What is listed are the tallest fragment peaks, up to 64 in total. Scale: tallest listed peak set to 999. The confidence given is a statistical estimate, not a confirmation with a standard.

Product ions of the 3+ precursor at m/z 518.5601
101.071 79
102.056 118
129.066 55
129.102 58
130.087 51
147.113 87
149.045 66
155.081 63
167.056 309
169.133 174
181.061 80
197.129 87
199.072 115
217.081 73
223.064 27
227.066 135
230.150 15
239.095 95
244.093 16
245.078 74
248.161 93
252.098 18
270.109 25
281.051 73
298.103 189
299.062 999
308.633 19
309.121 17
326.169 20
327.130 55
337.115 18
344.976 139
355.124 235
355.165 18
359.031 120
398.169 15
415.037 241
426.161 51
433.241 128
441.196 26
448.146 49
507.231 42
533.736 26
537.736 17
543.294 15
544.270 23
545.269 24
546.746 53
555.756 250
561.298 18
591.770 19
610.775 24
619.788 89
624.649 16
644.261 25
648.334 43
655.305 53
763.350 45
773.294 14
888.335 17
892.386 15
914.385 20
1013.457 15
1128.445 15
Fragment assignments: 101.07 Q immonium | 102.06 a(1)+ | 129.10 y(1)-H2O+ | 130.09 y(1)-NH3+ | 147.11 y(1)+ | 217.08 a(2)+ | 227.07 b(2)-H2O+ | 230.15 y(2)-H2O+ | 244.09 internal DAG | 245.08 b(2)+ | 248.16 y(2)+ | 298.10 b(3)-H2O+ | 355.12 b(4)-H2O+ | 426.16 b(5)-H2O+ | 433.24 y(4)+ | 507.23 y(9)++ | 543.29 y(5)-H2O+ | 544.27 y(5)-NH3+ | 546.75 y(10)-H2O++ | 555.76 y(10)++ | 561.30 y(5)+ | 610.78 y(12)-H2O++ | 619.79 y(12)++ | 648.33 y(6)+ | 655.31 y(13)++ | 763.35 y(7)+ | 888.34 b(9)-H2O+ | 914.39 y(8)+ | 1013.46 y(9)+
Assignment: EDAGAPVEDSQGQTK with a sodium ion in place of a proton (+21.982 Da); the site is not settled
Conf.: fairly confident
Alternative assignments: none found
Source protein: Secretogranin-1 (Chgb, P16014)
Protein's organism: Mus musculus
Measured neutral mass: 1552.658 Da

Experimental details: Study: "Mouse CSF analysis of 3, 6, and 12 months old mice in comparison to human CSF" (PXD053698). Species in the dataset: Homo sapiens and Mus musculus. Conditions of this sample: material: cerebrospinal fluid. The sample was digested using trypsin. The instrument in this experiment was Q Exactive; ions were fragmented by HCD.